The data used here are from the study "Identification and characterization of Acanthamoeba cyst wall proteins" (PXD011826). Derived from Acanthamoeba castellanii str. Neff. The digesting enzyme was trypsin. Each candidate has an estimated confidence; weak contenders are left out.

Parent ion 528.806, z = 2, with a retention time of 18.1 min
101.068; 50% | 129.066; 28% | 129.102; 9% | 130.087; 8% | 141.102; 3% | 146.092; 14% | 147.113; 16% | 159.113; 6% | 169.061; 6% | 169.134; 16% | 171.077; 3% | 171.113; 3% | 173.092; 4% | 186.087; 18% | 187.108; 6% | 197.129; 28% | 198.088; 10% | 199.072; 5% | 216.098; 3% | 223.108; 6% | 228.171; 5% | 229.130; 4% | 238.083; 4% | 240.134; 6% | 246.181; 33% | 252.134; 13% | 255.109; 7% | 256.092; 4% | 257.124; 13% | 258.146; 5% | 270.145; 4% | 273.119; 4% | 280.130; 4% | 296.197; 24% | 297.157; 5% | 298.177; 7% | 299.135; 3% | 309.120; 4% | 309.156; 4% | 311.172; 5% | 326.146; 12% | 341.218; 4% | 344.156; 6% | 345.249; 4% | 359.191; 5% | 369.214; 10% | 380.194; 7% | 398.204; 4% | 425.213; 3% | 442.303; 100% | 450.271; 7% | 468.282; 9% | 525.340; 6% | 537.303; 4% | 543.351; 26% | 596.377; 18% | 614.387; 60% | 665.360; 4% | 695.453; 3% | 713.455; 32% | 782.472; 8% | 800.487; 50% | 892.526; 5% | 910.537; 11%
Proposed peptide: GAAGSVTPAVVK, probability 40%; else GAAGSTVPAVVK, probability 25%; else GAGASTVPAVVK, probability 5%; else another sequence or form, probability 30%
The order of two neighbouring residues is in doubt.
Observed mass: 1055.597 Da
Peaks accounted for (top candidate):
101.068; 50% "?" | 129.066; 28% "b2" | 129.102; 9% "y1-H2O" | 130.087; 8% "y1-NH3" | 141.102; 3% "?" | 146.092; 14% "?" | 147.113; 16% "y1" | 159.113; 6% "?" | 169.061; 6% "?" | 169.134; 16% "?" | 171.077; 3% "?" | 171.113; 3% "?" | 173.092; 4% "?" | 186.087; 18% "?" | 187.108; 6% "?" | 197.129; 28% "?" | 198.088; 10% "internal-AGS-H2O" | 199.072; 5% "?" | 216.098; 3% "internal-AGS" | 223.108; 6% "?" | 228.171; 5% "y2-H2O" | 229.130; 4% "a4" | 238.083; 4% "?" | 240.134; 6% "?" | 246.181; 33% "y2" | 252.134; 13% "internal-TPA-H2O" | 255.109; 7% "?" | 256.092; 4% "?" | 257.124; 13% "b4" | 258.146; 5% "?" | 270.145; 4% "internal-TPA" | 273.119; 4% "?" | 280.130; 4% "?" | 296.197; 24% "?" | 297.157; 5% "?" | 298.177; 7% "internal-VTP" | 299.135; 3% "?" | 309.120; 4% "?" | 309.156; 4% "?" | 311.172; 5% "?" | 326.146; 12% "b5-H2O" | 341.218; 4% "?" | 344.156; 6% "b5" | 345.249; 4% "y3" | 359.191; 5% "?" | 369.214; 10% "internal-VTPA" | 380.194; 7% "?" | 398.204; 4% "?" | 425.213; 3% "b6-H2O" | 442.303; 100% "?" | 450.271; 7% "?" | 468.282; 9% "?" | 525.340; 6% "?" | 537.303; 4% "?" | 543.351; 26% "?" | 596.377; 18% "y6-H2O" | 614.387; 60% "y6" | 665.360; 4% "?" | 695.453; 3% "?" | 713.455; 32% "y7" | 782.472; 8% "y8-H2O" | 800.487; 50% "y8" | 892.526; 5% "?" | 910.537; 11% "y10-H2O"